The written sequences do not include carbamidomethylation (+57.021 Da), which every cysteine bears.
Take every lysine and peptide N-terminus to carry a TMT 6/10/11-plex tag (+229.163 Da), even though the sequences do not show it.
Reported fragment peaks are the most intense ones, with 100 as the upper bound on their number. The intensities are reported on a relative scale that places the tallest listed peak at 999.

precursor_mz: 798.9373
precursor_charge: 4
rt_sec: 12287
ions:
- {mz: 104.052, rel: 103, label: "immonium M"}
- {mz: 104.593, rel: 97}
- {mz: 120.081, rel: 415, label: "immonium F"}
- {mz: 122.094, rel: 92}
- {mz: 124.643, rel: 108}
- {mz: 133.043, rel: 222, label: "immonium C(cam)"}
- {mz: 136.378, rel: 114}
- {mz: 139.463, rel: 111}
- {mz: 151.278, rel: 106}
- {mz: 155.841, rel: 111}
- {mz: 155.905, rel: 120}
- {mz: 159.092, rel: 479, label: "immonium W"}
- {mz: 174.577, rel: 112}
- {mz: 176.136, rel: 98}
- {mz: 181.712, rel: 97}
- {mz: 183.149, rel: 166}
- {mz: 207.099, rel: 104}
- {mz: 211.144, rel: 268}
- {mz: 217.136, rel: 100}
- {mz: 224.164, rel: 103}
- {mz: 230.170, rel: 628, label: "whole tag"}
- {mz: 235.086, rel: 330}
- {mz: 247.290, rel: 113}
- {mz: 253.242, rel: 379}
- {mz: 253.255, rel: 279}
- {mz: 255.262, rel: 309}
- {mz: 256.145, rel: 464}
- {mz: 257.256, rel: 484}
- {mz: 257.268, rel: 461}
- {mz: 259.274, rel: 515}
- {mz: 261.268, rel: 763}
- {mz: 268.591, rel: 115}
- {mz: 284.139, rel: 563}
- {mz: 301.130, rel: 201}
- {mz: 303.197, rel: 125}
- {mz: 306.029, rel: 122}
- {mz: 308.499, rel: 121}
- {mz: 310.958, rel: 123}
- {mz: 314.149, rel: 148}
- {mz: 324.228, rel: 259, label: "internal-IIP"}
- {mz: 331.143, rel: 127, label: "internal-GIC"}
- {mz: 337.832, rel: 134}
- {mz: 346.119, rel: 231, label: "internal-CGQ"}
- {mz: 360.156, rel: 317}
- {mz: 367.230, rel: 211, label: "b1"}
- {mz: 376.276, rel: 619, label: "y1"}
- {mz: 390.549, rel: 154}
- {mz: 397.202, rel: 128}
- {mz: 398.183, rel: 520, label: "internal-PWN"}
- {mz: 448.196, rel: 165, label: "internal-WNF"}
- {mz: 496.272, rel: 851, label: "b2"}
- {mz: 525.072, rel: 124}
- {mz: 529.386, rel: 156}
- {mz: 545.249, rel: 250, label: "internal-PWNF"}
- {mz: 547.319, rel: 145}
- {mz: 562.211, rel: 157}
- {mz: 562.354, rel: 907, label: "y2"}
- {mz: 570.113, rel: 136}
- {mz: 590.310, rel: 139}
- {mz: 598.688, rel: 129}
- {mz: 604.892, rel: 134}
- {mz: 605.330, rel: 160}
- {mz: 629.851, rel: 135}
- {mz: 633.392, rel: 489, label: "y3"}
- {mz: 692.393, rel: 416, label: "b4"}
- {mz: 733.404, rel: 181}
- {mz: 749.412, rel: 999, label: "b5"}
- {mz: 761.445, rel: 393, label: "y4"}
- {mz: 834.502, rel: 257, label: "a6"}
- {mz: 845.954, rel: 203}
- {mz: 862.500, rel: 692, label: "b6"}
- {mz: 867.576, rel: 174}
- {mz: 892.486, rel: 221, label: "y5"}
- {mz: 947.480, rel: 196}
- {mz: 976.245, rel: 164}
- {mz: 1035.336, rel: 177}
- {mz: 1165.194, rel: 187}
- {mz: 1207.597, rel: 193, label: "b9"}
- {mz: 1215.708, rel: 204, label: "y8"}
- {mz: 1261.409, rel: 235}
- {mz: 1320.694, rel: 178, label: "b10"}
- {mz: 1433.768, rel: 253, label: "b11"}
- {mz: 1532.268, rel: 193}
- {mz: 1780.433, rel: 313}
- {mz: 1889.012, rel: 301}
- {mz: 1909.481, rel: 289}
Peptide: HEPVGICGQIIPWNFPLLMQAWK
Posterior probability: 0.99
PTMs: only the fixed ones | Molecular formula: C145[13C]8H232N34[15N]2O34S2 | Precursor error: +0.6 ppm | Intensity explained: 46% | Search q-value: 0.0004 | Source protein: aldehyde dehydrogenase (NAD(+)) (MGAL_10B044664, A0A8B6CHV9) | Protein positions: 26-48 | Organism: Mytilus galloprovincialis

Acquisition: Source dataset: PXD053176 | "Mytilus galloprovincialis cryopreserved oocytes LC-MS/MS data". The specimen is from Mytilus galloprovincialis. Conditions of this sample: material: oocytes; multiplexed conditions: seawater control, DMSO 1.5 M, ethylene glycol 1.5 M, each cryoprotectant with flash freezing or monitored slow freezing; fraction: 8. The protein sample was treated with trypsin for digestion. Acquisition instrument: LTQ Orbitrap Elite.